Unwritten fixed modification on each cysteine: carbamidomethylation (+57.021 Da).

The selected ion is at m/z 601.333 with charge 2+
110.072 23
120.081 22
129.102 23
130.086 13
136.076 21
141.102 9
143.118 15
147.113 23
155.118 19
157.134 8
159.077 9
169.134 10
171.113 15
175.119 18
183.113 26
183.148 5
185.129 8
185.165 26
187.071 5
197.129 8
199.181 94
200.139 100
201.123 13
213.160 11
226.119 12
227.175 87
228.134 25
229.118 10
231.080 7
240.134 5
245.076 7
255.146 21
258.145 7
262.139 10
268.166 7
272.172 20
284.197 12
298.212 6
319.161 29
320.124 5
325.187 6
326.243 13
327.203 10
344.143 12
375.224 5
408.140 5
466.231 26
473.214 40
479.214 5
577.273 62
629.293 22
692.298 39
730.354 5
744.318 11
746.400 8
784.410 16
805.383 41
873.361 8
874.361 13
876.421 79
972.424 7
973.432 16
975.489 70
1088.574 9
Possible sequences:
1. ILVALDSW(+31.99)PR | good, 90%
Calculated monoisotopic mass: 1200.6503 Da; Intensity explained: 54%; Backbone bonds with an ion: 8 of 9; Stretches of unproven order: S7-W8
Fragment matches:
  143.118 internal VA-CO
  157.134 internal AL-CO
  171.113 internal VA
  175.119 y1
  185.129 internal AL
  185.165 internal LV-CO
  199.181 a2
  201.123 internal LD-CO
  213.160 internal LV
  227.175 b2
  229.118 internal LD
  255.146 y2-NH3
  272.172 y2
  284.197 internal LVA
  326.243 b3
  473.214 y3-NH3
  577.273 y4
  692.298 y5
  805.383 y6
  876.421 y7
  975.489 y8
  1088.574 y9

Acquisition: Species in the dataset: Spodoptera frugiperda and Trichoplusia ni. Conditions of this sample: strain: Sf21; material: cells; extract: tryptic peptides, high pH reversed-phase prefractionated; method: MaxQuant Andromeda peak list, HCD FTMS. Digested with trypsin. Fragments with a clear isotope pattern were recalculated as singly charged ions.